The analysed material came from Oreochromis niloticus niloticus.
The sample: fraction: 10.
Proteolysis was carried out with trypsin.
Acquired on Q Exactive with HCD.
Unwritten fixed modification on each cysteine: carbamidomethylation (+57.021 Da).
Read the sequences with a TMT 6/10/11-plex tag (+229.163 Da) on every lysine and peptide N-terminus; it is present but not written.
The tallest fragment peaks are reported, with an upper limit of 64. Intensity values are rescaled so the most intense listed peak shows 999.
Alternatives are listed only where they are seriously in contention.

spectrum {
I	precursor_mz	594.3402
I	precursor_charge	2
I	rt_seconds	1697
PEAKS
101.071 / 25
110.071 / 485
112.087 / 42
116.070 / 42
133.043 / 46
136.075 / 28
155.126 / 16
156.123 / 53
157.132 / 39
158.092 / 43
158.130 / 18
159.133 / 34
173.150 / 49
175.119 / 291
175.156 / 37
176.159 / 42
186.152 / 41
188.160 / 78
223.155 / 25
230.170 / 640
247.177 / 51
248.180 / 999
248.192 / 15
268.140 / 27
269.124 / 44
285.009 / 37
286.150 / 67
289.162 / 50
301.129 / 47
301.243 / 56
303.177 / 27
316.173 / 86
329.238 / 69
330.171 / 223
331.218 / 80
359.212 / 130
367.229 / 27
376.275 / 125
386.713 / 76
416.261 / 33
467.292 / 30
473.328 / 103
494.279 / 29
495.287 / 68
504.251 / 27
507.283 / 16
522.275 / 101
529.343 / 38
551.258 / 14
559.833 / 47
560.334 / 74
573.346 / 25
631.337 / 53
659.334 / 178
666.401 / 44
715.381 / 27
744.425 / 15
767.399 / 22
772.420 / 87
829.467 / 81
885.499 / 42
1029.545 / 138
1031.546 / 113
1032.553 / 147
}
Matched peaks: 101.071 immonium Q, 110.071 immonium H, 112.087 immonium R-NH3, 136.075 immonium Y, 158.092 y1-NH3, 175.119 y1, 230.170 cleaved tag, 286.150 y2-NH3, 303.177 y2, 331.218 a1, 359.212 b1, 386.713 b4++, 416.261 y3, 494.279 a2, 507.283 b6++, 522.275 b2, 529.343 y4, 631.337 a3, 659.334 b3, 666.401 y5, 744.425 a4, 772.420 b4, 829.467 y6, 885.499 b5
Peptide call: EYHLIQR
Reliability: very strong
Theoretical neutral mass: 1186.6661 Da
Mass error: -0.3 ppm
Cleavages seen: 6 of 6
Measured neutral mass: 1186.666 Da
Residues whose order the peaks leave open: none